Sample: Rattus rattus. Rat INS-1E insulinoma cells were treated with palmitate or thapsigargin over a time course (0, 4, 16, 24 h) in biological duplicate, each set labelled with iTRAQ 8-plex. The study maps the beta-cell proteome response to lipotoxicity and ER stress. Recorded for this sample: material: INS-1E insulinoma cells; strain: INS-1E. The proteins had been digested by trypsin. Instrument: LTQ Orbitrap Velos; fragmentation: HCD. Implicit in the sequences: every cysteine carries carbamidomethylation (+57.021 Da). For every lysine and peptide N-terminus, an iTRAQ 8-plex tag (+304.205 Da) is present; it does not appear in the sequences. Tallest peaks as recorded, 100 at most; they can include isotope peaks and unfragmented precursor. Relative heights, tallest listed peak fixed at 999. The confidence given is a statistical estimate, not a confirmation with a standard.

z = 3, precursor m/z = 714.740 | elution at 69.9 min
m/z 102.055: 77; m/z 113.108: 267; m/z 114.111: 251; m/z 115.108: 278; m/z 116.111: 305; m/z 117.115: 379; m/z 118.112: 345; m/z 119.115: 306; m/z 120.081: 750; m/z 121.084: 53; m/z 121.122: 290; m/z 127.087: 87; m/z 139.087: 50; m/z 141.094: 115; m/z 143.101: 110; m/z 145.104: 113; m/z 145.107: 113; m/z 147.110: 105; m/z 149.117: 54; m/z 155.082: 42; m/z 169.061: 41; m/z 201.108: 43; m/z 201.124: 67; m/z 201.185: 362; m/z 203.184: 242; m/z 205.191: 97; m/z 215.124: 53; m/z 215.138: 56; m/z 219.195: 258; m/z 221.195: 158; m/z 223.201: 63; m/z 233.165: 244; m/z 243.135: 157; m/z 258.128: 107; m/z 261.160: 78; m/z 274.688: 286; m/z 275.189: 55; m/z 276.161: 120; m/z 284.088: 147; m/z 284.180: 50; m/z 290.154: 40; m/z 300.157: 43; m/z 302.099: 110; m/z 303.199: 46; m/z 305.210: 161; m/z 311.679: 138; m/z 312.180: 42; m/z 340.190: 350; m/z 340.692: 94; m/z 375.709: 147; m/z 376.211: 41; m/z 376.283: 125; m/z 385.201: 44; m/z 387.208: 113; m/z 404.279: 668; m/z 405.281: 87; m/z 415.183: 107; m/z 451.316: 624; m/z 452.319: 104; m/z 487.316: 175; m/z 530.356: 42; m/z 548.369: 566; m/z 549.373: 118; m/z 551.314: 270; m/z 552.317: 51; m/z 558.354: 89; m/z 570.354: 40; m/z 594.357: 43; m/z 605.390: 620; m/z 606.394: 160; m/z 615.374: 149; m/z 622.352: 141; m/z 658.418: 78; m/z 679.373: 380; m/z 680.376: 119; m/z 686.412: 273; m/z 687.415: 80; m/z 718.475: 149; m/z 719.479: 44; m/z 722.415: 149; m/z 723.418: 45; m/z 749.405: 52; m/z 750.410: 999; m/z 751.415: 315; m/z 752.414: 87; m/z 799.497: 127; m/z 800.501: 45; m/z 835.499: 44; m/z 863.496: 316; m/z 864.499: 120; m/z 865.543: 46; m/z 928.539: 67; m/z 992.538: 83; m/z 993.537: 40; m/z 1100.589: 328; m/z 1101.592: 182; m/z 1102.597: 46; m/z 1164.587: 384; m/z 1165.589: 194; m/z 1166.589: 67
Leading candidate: VM(+15.99)AGALEGDLFIGPK [tentative]; else VM(+15.99)AGALEGDIFIGPK [doubtful]
The I/L forms fit the peaks equally well.
Fragment assignments for the leading candidate: 750.410 b5, 404.279 b1, 451.316 y1, 605.390 y3, 548.369 y2, 1164.587 b9, 679.373 b4, 117.115 reporter ion, 118.112 reporter ion, 1100.589 b9-CH4SO, 863.496 b6, 751.415 b5 13C, 119.115 reporter ion, 116.111 reporter ion, 121.122 reporter ion, 274.688 y2++, 115.108 reporter ion, 686.412 b5-CH4SO, 551.314 b2, 113.108 reporter ion, 114.111 reporter ion, 233.165 internal LF-CO, 1165.589 b9 13C, 1101.592 b9-CH4SO 13C, 487.316 b2-CH4SO, 305.210 intact tag, 606.394 y3 13C, 243.135 internal LE, 615.374 b4-CH4SO, 718.475 y4, 722.415 a5, 284.088 internal EGD-H2O, 622.352 b3, 799.497 b6-CH4SO, 376.283 a1, 864.499 b6 13C, 680.376 b4 13C, 549.373 y2 13C, 302.099 internal EGD, 415.183 internal LEGD, 452.319 y1 13C, 558.354 b3-CH4SO, 127.087 internal GP-CO, 752.414 b5 13C2, 405.281 b1 13C, 992.538 b7, 687.415 b5-CH4SO 13C, 261.160 internal LF, 102.055 Imm-E, 1166.589 b9 13C2, 928.539 b7-CH4SO, 215.138 internal LE-CO, 275.189 y2++ 13C, 552.317 b2 13C, 303.199 y3++, 1102.597 b9-CH4SO 13C2, 865.543 y5, 800.501 b6-CH4SO 13C, 723.418 a5 13C, 719.479 y4 13C, 835.499 a6, 594.357 a3, 300.157 internal LEG, 530.356 y2-H2O, 155.082 internal GP, 993.537 b7 13C